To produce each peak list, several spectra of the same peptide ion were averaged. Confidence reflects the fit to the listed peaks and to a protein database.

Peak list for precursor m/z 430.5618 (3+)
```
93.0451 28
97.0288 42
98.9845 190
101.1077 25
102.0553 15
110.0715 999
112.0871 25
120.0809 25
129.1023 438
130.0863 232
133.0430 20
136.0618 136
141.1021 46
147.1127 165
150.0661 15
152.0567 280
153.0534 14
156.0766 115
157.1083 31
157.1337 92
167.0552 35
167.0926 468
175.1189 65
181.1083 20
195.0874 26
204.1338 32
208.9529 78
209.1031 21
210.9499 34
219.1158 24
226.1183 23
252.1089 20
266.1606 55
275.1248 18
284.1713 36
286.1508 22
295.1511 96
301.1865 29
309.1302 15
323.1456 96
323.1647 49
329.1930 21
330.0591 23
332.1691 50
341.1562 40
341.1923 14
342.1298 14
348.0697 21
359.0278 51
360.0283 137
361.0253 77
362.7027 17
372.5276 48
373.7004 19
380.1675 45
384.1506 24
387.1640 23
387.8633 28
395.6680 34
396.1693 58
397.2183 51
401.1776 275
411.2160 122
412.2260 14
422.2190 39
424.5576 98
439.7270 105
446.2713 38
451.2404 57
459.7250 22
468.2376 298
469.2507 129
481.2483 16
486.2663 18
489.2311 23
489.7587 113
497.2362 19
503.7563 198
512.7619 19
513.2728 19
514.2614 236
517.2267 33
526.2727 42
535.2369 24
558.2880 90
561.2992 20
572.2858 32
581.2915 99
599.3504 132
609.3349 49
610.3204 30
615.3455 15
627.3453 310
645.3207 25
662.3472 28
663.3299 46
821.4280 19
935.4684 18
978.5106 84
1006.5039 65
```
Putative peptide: REDLLH[+57.0215]GGAHK
P(correct): 99%
Formula: C54H88N20O17 | Share of listed intensity explained: 59% | Source protein: Tryptophan synthase beta chain (trpB, P0A879) | Position in protein: 77-87 | Protein's organism: Escherichia coli
Fragment assignments:
mz,ion
110.0715,immonium H
129.1023,y1-H2O
627.3453,b5
468.2376,b8++
401.1776,b3
514.2614,b4
130.0863,y1-NH3
503.7563,b9++
147.1127,y1
599.3504,a5
469.2507,y5
411.2160,b6++
439.7270,b7++
424.5576,precursor-H2O+++
323.1456,int. GGAH
558.2880,y10-H2O++
978.5106,a9
1006.5039,b9
266.1606,y2-H2O
332.1691,y6++
609.3349,b5-H2O
663.3299,y6
380.1675,int. H[+57.0215]GGA
422.2190,int. LH[+57.0215]GG
284.1713,y2
572.2858,b10++
610.3204,b5-NH3
101.1077,immonium K
112.0871,immonium R-NH3
384.1506,b3-NH3
459.7250,b8-NH3++
286.1508,b2
209.1031,int. AH
252.1089,int. H[+57.0215]G
181.1083,int. AH-CO
821.4280,b6
497.2362,b4-NH3
935.4684,b8
486.2663,a4
309.1302,int. H[+57.0215]GG
102.0553,immonium E
412.2260,y4

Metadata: The sample was sourced from Escherichia coli. The data were collected using HCD fragmentation.